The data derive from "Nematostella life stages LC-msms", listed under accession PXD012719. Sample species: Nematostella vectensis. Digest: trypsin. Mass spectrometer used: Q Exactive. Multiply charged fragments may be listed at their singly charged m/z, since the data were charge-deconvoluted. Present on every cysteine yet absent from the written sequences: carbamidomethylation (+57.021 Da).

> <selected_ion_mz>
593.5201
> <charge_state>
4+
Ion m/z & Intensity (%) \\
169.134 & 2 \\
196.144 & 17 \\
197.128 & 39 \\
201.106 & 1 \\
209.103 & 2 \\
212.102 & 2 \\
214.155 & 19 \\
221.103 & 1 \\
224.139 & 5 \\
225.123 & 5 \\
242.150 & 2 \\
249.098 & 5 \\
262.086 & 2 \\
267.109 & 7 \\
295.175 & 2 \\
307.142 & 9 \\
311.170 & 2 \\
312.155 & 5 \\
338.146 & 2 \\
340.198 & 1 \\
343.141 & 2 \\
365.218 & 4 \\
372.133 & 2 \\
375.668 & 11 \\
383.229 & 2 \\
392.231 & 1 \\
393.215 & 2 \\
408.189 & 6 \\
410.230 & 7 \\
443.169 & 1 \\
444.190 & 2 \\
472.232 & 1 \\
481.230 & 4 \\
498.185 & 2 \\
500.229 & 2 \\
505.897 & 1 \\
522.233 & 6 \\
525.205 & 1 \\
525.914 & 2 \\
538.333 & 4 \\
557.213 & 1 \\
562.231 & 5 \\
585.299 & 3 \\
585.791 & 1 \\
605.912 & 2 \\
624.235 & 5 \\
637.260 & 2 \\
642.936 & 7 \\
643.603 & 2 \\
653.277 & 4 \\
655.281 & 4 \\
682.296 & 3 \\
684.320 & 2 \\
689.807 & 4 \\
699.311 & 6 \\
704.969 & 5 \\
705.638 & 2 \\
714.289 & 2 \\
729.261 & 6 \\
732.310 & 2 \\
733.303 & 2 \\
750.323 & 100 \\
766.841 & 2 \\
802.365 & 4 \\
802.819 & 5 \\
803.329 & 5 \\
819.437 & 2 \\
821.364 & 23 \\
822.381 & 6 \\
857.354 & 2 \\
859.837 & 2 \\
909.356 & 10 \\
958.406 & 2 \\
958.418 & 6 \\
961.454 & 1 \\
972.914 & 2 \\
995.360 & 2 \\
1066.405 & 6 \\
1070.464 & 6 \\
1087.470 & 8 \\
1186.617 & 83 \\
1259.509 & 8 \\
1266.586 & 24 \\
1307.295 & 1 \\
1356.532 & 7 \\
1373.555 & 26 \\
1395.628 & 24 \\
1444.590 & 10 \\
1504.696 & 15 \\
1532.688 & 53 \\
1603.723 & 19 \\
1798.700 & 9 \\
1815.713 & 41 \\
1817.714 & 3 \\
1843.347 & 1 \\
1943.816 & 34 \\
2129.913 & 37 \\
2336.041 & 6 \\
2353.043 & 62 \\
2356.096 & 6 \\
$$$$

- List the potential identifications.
  1) QISVKPNCANGDEHAPMNTCK (near certain, 99%)

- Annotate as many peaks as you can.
  750.323 is y6 | 1532.688 is b14-H2O | 1815.713 is y16 | 2129.913 is y19 | 1943.816 is y17 | 1373.555 is y12 | 1395.628 is b13-H2O | 1266.586 is b12-H2O | 821.364 is y7 | 214.155 is a2 | 1603.723 is b15-H2O | 375.668 is y6++ | 1444.590 is y13 | 307.142 is y2 | 1798.700 is y16-NH3 | 1087.470 is y9 | 1259.509 is y11 | 267.109 is int. EH | 1356.532 is y12-NH3 | 522.233 is y4 | 408.189 is y3 | 958.418 is y8 | 224.139 is b2-H2O | 225.123 is b2-NH3 | 312.155 is b3-NH3 | 802.819 is y14++ | 249.098 is int. EH-H2O | 538.333 is b5-H2O | 802.365 is b15-H2O++ | 653.277 is y5 | 585.299 is b11++ | 338.146 is int. EHA | 209.103 is int. HA | 262.086 is int. TC | 733.303 is y6-NH3 | 859.837 is y15++ | 714.289 is y13-NH3++ | 212.102 is int. PN | 605.912 is y16+++ | 372.133 is int. PNC | 500.229 is int. KPNC | 444.190 is int. PMNT | 766.841 is b14-H2O++ | 732.310 is y6-H2O | 242.150 is b2 | 343.141 is int. PMN | 311.170 is b3-H2O | 340.198 is int. KPN | 557.213 is int. PNCAN | 443.169 is int. PNCA

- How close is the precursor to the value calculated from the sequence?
  The computed m/z is 593.5201; the error is therefore -0.1 ppm.

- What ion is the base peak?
  The annotation at m/z 750.323 is y6, which stands for the last 6 residues (PMNTCK), charge 1+.

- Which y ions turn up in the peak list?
  y2, y3, y4, y5, y6, y7, y8, y9, y11, y12, y13, y14, y15, y16, y17 and y19.